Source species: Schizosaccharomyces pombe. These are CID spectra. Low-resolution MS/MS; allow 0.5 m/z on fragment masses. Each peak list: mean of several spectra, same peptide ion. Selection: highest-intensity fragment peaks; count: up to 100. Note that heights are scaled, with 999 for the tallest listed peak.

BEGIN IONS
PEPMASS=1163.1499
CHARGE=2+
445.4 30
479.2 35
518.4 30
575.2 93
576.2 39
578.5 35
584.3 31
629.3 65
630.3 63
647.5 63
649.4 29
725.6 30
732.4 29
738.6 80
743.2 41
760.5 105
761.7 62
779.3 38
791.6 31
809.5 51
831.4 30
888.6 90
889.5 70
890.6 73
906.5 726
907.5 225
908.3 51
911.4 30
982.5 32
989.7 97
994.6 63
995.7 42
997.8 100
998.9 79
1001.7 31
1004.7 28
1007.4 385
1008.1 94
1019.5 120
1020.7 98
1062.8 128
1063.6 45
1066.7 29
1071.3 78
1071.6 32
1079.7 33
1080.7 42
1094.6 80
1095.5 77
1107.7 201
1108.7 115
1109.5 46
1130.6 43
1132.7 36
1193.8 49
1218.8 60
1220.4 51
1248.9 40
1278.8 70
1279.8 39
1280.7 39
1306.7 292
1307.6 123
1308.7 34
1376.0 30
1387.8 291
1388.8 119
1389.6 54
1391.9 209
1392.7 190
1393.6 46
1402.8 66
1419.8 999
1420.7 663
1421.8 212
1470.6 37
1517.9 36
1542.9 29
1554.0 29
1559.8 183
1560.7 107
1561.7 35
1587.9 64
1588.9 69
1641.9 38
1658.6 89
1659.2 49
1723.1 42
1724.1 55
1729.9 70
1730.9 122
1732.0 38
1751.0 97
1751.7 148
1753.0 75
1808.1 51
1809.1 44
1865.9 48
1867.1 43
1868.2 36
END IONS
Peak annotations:
518.4  y5
575.2  y6 +G
809.5  y8 +AY
906.5  y9 +P
1019.5  y10 +L
1132.7  y11 +L
1387.8  y13 +RV
1559.8  y15 +GD
1729.9  y17 +AV
1007.4  y20^2 +PSV
1094.6  b11
1306.7  b13 +VL
1419.8  b14 +L
1587.9  b16 +PA
1751.0  b17 +Y
1808.1  b18 +G
1641.9  y16-17
479.2  b5-18
649.4  b7-18
1402.8  b14-17
576.2  y6+i
907.5  y9+i
1307.6  b13+i
1388.8  y13+i
1420.7  b14+i
1560.7  y15+i
1588.9  b16+i
1809.1  b18+i
Call: LAQPSVAVGDRVLLPAYGGSNIK
Est. probability: 0.99
Also possible: none close
Modifications: none; Chemical formula: C104H173N29O31; Calculated monoisotopic mass: 2324.2852 Da; Intensity explained: 53%; Backbone bonds with an ion: 12 of 22; Protein match: 10 kDa heat shock protein, mitochondrial (hsp10, O59804); Protein positions: 62-84; Protein's organism: Schizosaccharomyces pombe; Stretches of unproven order: L1-Q3, P4-V6, A7-V8, G9-D10, G19-K23